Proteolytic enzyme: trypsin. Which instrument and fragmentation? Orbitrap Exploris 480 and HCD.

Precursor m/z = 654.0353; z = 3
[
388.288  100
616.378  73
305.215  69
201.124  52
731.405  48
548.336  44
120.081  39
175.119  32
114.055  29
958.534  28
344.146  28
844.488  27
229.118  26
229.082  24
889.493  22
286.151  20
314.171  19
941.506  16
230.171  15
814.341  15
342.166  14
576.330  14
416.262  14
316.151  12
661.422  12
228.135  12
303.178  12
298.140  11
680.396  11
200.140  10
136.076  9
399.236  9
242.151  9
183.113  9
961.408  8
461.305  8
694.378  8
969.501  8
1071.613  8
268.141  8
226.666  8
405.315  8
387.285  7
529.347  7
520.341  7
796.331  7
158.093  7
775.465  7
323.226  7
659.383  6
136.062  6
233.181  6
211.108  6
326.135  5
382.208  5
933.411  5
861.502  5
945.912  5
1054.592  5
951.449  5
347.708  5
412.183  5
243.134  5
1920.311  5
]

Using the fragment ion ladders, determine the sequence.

The precursor ion at m/z 654.0353 carries charge 3+, so its neutral mass is 1959.084 Da.

y series, C-terminal end first, starting from the mass of water plus a proton (19.018):
y1 175.119: +156.101 = R
y2 303.178: +128.059 = Q
y3 416.262: +113.084 = L/I
y4 529.347: +113.085 = L/I
y5 616.378: +87.031 = S
y6 731.405: +115.027 = D
y7 844.488: +113.083 = L/I
y8 958.534: +114.046 = N
y9 1071.613: +113.079 = L/I
Difference between MH+ and the last y ion: 888.48 = a gap (residues unknown)

The b-ion series, read from the N-terminus, with a start of 1.007 (one proton):
b1 114.055: +113.048 = A with the terminal +42.01
b2 229.082: +115.027 = D
b3 342.166: +113.084 = L/I
b5 889.493: +547.327 = perhaps D + K(+304.21) (order unknown)

So far the sequence reads [+42.0106]-ADL[547.327 Da]LNLDSLLQR, with masses in place of the unread parts. I and L are not distinguished.

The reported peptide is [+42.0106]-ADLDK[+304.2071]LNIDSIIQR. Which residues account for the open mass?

- DK[+304.2071]: calculated 547.329, observed 547.327
Its calculated mass is 1959.096 Da, and the precursor gives 1959.084.

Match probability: 99%
Fragment assignments: b1 = 114.055 | y1-NH3 = 158.093 | y1 = 175.119 | b2 = 229.082 | y2-NH3 = 286.151 | IDS-H2O internal = 298.140 | y2 = 303.178 | whole tag = 305.215 | a3 = 314.171 | IDS internal = 316.151 | b3 = 342.166 | DLD internal = 344.146 | y3-NH3 = 399.236 | y3 = 416.262 | y4 = 529.347 | y5 = 616.378 | LDK[+304.2071] internal = 661.422 | y6 = 731.405 | DK[+304.2071]LN internal = 775.465 | y7 = 844.488 | a5 = 861.502 | b5 = 889.493 | y8-NH3 = 941.506 | y8 = 958.534 | y9-NH3 = 1054.592 | y9 = 1071.613